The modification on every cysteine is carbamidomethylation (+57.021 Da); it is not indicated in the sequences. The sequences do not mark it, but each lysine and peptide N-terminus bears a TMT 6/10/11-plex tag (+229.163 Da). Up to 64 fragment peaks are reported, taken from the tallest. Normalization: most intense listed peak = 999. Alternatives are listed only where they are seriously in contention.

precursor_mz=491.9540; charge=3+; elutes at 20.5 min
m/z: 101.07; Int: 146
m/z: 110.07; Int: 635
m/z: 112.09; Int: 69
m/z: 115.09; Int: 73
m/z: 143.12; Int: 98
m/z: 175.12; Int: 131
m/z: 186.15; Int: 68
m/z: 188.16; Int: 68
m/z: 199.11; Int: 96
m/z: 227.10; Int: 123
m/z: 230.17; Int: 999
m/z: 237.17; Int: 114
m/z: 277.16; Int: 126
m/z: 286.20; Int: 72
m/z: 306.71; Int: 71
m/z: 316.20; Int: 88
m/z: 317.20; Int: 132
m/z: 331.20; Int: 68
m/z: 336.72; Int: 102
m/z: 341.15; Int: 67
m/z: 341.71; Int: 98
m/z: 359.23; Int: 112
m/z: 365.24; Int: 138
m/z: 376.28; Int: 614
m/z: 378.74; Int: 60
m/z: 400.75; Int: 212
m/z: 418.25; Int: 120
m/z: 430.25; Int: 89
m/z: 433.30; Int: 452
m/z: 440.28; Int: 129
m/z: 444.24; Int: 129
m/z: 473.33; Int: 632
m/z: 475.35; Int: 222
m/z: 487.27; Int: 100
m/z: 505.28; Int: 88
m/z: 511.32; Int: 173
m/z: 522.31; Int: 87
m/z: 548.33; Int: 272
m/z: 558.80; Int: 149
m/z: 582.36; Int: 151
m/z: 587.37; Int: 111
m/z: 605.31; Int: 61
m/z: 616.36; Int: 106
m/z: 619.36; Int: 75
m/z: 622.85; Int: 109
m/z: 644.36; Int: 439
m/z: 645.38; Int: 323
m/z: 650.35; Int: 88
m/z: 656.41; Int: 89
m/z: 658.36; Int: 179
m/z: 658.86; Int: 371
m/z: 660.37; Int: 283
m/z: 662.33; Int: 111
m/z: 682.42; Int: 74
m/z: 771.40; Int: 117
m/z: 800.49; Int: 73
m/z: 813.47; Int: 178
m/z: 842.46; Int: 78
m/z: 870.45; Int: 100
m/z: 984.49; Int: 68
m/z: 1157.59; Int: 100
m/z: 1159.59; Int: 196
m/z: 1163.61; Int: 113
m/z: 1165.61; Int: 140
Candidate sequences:
#1 STSRPENPK: secure
PTMs: only the fixed ones | Elemental formula: C57[13C]8H110N16[15N]2O20 | Precursor error: +3.3 ppm | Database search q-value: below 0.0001 | Taxon: Mus musculus | Measured neutral mass: 1472.840 Da
Labelled peaks: 112.09 = imm(R-NH3), 230.17 = intact tag, 237.17 = y2++, 317.20 = b1, 331.20 = b4++, 341.15 = int(PEN), 376.28 = y1, 418.25 = b2, 444.24 = b6++, 473.33 = y2, 487.27 = b3-H2O, 505.28 = b3, 587.37 = y3, 644.36 = b4-NH3, 813.47 = y5, 870.45 = b6-NH3, 984.49 = b7-NH3

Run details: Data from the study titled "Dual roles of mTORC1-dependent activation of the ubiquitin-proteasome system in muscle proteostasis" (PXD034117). This one is from Mus musculus. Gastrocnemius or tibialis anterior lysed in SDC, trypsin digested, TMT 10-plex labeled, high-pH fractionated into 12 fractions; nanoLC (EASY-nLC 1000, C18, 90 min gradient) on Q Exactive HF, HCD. enzyme=trypsin. Spectra from Q Exactive HF.